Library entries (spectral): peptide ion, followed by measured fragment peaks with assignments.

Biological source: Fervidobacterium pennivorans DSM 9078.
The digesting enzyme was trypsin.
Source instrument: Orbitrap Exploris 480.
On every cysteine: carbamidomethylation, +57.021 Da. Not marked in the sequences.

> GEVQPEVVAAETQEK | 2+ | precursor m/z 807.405
• 159.076;8 (a2)
• 187.071;37 (b2)
• 199.106;4 (internal-PE-CO)
• 226.534;33
• 226.566;59
• 227.103;9 (internal-PE)
• 228.133;34 (internal-VQ)
• 254.442;4
• 258.144;8 (a3)
• 286.139;31 (b3)
• 303.163;8
• 326.169;15 (internal-PEV)
• 409.204;6
• 414.199;8 (b4)
• 425.238;7 (internal-PEVV)
• 437.203;6
• 496.276;5 (internal-PEVVA)
• 505.259;11 (y4)
• 600.807;11 (y11++)
• 634.300;8 (y5)
• 655.833;11 (y12-H2O++)
• 690.690;4
• 696.357;6
• 704.225;4
• 705.345;16 (y6)
• 776.376;27 (y7)
• 797.407;4
• 816.549;4
• 852.269;4
• 875.445;19 (y8)
• 974.513;10 (y9)
• 1182.610;5
• 1200.287;7
• 1200.610;100 (y11)
• 1350.037;5
• 1427.767;4
Posterior probability: 0.99

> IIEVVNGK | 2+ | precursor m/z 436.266
• 120.081;26
• 123.118;12
• 138.122;9
• 170.922;8
• 178.052;11
• 199.179;72 (a2)
• 202.106;45
• 204.134;13 (y2)
• 210.025;40
• 226.021;19
• 226.543;100
• 226.575;27
• 227.175;17 (b2)
• 243.134;11
• 318.176;37 (y3)
• 370.895;9
• 417.246;19 (y4)
• 516.328;14
• 585.367;11
• 611.435;12
• 627.342;18 (y6-H2O)
• 645.354;55 (y6)
• 687.402;12
• 741.558;10
Posterior probability: 0.99

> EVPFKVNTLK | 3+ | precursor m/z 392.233
• 120.081;2 (immonium F)
• 129.102;10 (y1-H2O)
• 130.087;4 (y1-NH3)
• 136.076;2
• 147.113;6 (y1)
• 149.023;100
• 156.102;2
• 167.034;16
• 183.113;14
• 185.165;2
• 201.124;18 (a2)
• 204.783;1
• 211.109;1 (b2-H2O)
• 217.134;7
• 226.545;14
• 226.575;2
• 228.132;1
• 229.119;2 (b2)
• 245.130;3
• 248.042;1
• 251.980;1
• 257.663;1
• 281.609;1
• 316.194;7 (y8+++)
• 320.933;2
• 354.789;1
• 386.735;2
• 425.263;5 (y7++)
• 454.354;1
• 455.282;1
• 473.789;6 (y8++)
• 474.297;2
• 513.987;1
• 574.355;5 (y5)
• 702.450;6 (y6)
• 703.438;2
• 849.517;7 (y7)
Posterior probability: 0.99

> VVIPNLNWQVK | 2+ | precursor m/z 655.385
• 141.234;6
• 147.112;10 (y1)
• 171.148;36 (a2)
• 199.144;73 (b2)
• 212.103;11 (internal-PN)
• 226.547;100
• 226.577;10
• 248.695;7
• 325.188;7 (internal-IPN)
• 373.092;9
• 374.240;9 (y3)
• 439.230;9 (internal-PNLN)
• 499.776;26 (y8++)
• 543.570;8
• 627.994;7
• 753.382;8
• 753.569;6
• 787.457;9 (y6)
• 797.226;9
• 901.491;13 (y7)
• 984.506;7
• 998.539;56 (y8)
• 999.790;7
Posterior probability: 0.99

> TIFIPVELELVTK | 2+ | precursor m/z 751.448
• 120.081;28 (immonium F)
• 140.065;6
• 147.158;8
• 149.459;6
• 169.134;14
• 187.144;77 (a2)
• 197.126;8 (b2-H2O)
• 215.139;97 (b2)
• 226.539;100
• 226.570;73
• 233.165;20
• 317.186;8
• 326.171;9 (internal-PVE)
• 362.207;64 (b3)
• 373.595;7
• 439.257;8 (internal-IPVE)
• 460.314;7 (y4)
• 514.305;12 (y9++)
• 568.292;14
• 612.979;11
• 681.381;27 (internal-PVELEL)
• 702.433;8 (y6)
• 710.466;8
• 831.484;10 (y7)
• 1027.599;72 (y9)
• 1214.111;8
• 1287.750;11 (y11)
• 1290.783;7
• 1430.165;7
Posterior probability: 0.99